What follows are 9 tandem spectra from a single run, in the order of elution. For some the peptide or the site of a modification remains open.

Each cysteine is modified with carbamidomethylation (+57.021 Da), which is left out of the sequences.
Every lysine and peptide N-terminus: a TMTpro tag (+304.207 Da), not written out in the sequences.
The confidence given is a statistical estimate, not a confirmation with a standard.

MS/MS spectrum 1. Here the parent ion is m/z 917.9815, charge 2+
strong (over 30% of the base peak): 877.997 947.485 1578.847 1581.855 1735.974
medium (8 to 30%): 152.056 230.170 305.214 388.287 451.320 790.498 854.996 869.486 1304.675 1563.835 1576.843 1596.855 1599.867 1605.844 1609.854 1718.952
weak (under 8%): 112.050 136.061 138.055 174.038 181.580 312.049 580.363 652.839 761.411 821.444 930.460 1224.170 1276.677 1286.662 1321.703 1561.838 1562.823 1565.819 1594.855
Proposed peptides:
1. GSSERGS[Phospho]PIEK, probability 90%
Calculated mass: 1833.9483 Da
Cleavages seen: 4 of 10
Protein match: Zinc finger transcription factor Trps1 (Trps1, Q925H1)
Protein positions: 1060-1070
Order not shown by the fragments: G1-R5, G6-S7, P8-I9
Fragment annotation: 305.214 tag ion, 451.320 y1, 580.363 y2, 790.498 y4, 821.444 b5, 947.485 b7-H3PO4, 1286.662 b10-H3PO4

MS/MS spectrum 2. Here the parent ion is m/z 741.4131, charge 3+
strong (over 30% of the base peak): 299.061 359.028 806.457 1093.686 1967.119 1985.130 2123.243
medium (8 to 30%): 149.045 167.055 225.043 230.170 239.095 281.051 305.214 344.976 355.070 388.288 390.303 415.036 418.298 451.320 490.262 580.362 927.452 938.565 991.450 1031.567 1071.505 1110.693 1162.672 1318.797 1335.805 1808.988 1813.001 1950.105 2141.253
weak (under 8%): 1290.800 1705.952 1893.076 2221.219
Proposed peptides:
1. ISSKS[Phospho]PQPEEK, probability 65%
2. IS[Phospho]SKSPQPEEK, probability 15%
3. ISS[Phospho]KSPQPEEK, probability 15%
The peaks do not settle the modification site.
Protein match: Proliferation marker protein Ki-67 (Mki67, E9PVX6)
Protein positions: 2645-2655
Fragment annotation (best match): 305.214 tag ion, 390.303 a1, 418.298 b1, 451.320 y1, 580.362 y2, 806.457 y4, 1031.567 y6, 1093.686 b5-H3PO4, 1318.797 b7-H3PO4

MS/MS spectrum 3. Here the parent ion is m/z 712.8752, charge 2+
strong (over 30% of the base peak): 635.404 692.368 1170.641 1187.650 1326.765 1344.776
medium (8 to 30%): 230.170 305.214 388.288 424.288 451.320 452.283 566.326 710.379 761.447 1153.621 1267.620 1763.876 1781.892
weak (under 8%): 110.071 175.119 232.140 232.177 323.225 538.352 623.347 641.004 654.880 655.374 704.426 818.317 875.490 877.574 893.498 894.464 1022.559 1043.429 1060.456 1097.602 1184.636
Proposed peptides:
1. FNGS[Phospho]PSK, probability 99%
Calculated mass: 1423.7358 Da
Cleavages seen: 6 of 6
Protein match: Retinoblastoma-like protein 1 (Rbl1, Q64701)
Protein positions: 1001-1007
Order not shown by the fragments: none
Fragment annotation: 305.214 tag ion, 424.288 a1, 451.320 y1, 452.283 b1, 538.352 y2, 566.326 b2, 623.347 b3, 635.404 y3, 692.368 b4-H3PO4, 704.426 y4-H3PO4, 761.447 y5-H3PO4, 875.490 y6-H3PO4

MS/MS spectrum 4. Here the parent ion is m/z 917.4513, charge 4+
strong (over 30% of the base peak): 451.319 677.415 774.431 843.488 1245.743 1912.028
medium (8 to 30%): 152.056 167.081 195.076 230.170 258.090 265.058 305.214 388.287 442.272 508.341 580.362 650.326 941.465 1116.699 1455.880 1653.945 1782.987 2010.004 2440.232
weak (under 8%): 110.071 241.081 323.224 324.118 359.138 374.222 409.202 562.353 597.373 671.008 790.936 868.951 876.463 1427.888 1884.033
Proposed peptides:
1. HIKEEPLS[Phospho]EEEPCTSTAVPS[Phospho]PEK, probability 98%
Calculated mass: 3665.7759 Da
Cleavages seen: 11 of 22
Protein match: Nucleolar protein 58 (Nop58, Q6DFW4)
Protein positions: 502-524
Order not shown by the fragments: I2-E4, P6-L7, S8-E9, P12-T14, S15-V18, P19-S20
Fragment annotation: 110.071 imm. H, 258.090 int(PC), 265.058 int(PS[Phospho]), 305.214 tag ion, 359.138 int(PCT), 442.272 b1, 451.319 y1, 562.353 y2-H2O, 580.362 y2, 650.326 y9++, 677.415 y3, 843.488 y5-H3PO4, 876.463 b9++, 941.465 y5, 1116.699 b4, 1245.743 b5, 1427.888 a7, 1455.880 b7, 1653.945 b9-H3PO4, 1782.987 b10-H3PO4, 1912.028 b11-H3PO4, 2010.004 b11

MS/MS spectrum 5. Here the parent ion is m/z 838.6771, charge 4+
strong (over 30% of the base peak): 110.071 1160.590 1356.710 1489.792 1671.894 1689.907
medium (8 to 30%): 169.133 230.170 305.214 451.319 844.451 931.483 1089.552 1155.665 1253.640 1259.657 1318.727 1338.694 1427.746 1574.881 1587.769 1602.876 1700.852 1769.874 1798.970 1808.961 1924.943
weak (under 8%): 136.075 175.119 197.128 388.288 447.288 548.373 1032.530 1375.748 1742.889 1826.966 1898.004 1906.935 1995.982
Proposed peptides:
1. S[Phospho]KSFDYGNLSHAPVAGTSPSTLSPSR, probability 60%
2. SKS[Phospho]FDYGNLSHAPVAGTSPSTLSPSR, probability 35%
The peaks do not settle the modification site.
Protein match: Transcription factor HIVEP2 (Hivep2, Q3UHF7)
Protein positions: 1040-1065
Fragment annotation (best match): 110.071 imm. H, 136.075 imm. Y, 169.133 int(PV-CO), 175.119 y1, 197.128 int(PV), 305.214 tag ion, 447.288 b3-H3PO4++, 844.451 y8, 931.483 y9, 1032.530 y10, 1089.552 y11, 1155.665 b5-H3PO4, 1160.590 y12, 1253.640 b5, 1259.657 y13, 1318.727 b6-H3PO4, 1338.694 y14-H2O, 1356.710 y14, 1375.748 b7-H3PO4, 1427.746 y15, 1489.792 b8-H3PO4, 1587.769 b8, 1602.876 b9-H3PO4, 1689.907 b10-H3PO4, 1700.852 b9, 1769.874 b10-H2O, 1826.966 b11-H3PO4, 1898.004 b12-H3PO4, 1906.935 b11-H2O, 1924.943 b11, 1995.982 b12

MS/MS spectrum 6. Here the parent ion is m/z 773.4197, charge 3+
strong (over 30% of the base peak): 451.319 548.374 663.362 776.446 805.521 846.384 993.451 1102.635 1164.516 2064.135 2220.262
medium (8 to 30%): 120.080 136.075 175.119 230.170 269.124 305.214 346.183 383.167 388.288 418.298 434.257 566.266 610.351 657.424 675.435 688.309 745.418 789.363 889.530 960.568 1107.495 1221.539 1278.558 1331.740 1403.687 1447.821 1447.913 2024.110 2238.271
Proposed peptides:
1. ESAALLASAPMS[Phospho]PTKR, probability 99%
Calculated mass: 2317.2362 Da
Cleavages seen: 7 of 15
Protein match: Sodium channel modifier 1 (Scnm1, Q8K136)
Protein positions: 171-186
Order not shown by the fragments: S2-A4, S8-S12, P13-K15
Fragment annotation: 175.119 y1, 305.214 tag ion, 434.257 b1, 663.362 b4, 776.446 b5, 805.521 y4, 889.530 b6, 960.568 b7, 1102.635 y7-H3PO4, 1331.740 y10-H3PO4

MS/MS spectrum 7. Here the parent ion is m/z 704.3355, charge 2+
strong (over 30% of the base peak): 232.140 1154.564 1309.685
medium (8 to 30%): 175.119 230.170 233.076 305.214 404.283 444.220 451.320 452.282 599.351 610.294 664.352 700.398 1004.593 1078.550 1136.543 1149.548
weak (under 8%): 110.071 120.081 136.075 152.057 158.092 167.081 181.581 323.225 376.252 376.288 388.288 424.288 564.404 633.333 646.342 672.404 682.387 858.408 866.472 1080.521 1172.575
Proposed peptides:
1. FFTPS[Phospho]PDGR, probability 99%
Calculated mass: 1406.6556 Da
Cleavages seen: 6 of 8
Order not shown by the fragments: P4-S5, P6-D7
Fragment annotation: 120.081 imm. F, 158.092 y1-NH3, 175.119 y1, 232.140 y2, 305.214 tag ion, 424.288 a1, 444.220 y4, 452.282 b1, 599.351 b2, 610.294 y6-H3PO4, 672.404 a3, 682.387 b3-H2O, 700.398 b3, 858.408 y8-H3PO4, 866.472 b5-H3PO4, 1078.550 b7-H3PO4

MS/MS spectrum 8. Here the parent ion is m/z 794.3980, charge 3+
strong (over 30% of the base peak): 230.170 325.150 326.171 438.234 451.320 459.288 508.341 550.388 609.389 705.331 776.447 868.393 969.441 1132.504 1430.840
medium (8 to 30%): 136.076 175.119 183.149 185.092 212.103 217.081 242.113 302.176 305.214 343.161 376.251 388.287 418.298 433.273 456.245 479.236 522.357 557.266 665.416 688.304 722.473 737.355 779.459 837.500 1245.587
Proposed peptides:
1. AT[Phospho]PTM[Oxidation]SEESPLDLTGK, probability 90%
Calculated mass: 2380.1730 Da
Cleavages seen: 7 of 15
Protein match: Signal-induced proliferation-associated 1-like protein 3 (Sipa1l3, G3X9J0)
Protein positions: 1697-1712
Order not shown by the fragments: P3-L11
Fragment annotation: 305.214 tag ion, 326.171 int(PLD), 376.251 b1, 451.320 y1, 459.288 b2-H3PO4, 508.341 y2, 557.266 b2, 609.389 y3, 722.473 y4, 737.355 b4-H2O, 837.500 y5

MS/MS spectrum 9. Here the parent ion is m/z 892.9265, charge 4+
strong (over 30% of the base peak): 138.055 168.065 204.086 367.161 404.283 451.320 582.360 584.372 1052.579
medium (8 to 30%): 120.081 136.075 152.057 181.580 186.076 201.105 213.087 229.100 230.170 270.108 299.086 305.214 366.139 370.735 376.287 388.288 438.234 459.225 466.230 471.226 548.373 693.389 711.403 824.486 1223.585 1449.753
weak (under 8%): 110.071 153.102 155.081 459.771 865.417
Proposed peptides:
1. VPT[Phospho]PS[Phospho]SVTSAETSSQQPGPDVPMLEMK, probability 20%
2. VPT[Phospho]PSS[Phospho]VTSAETSSQQPGPDVPMLEMK, probability 20%
3. VPT[Phospho]PSSVTS[Phospho]AETSSQQPGPDVPMLEMK, probability 10%
4. VPT[Phospho]PSSVTSAETS[Phospho]SQQPGPDVPMLEMK, probability 10%
5. something unlisted, probability 40%
The peaks do not settle the modification site.
Fragment annotation (best match): 155.081 int(PG), 201.105 int(PM-CO), 213.087 int(PD), 229.100 int(PM), 270.108 int(GPD), 305.214 tag ion, 367.161 int(PGPD), 376.287 a1, 404.283 b1, 451.320 y1, 466.230 int(PGPDV), 471.226 int(PMLE), 582.360 y2, 584.372 b3-H3PO4, 693.389 y3-H2O, 711.403 y3, 824.486 y4, 1052.579 y6

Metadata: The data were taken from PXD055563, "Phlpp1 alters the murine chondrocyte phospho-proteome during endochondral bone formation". Organism of origin: Mus musculus. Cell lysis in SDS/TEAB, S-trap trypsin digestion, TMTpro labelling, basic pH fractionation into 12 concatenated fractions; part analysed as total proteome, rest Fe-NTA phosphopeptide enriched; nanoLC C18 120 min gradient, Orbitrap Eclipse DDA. Recorded for this sample: material: chondrocytes; extract: phosphopeptide enriched (Fe-NTA); fraction: 04. The sample was digested using trypsin.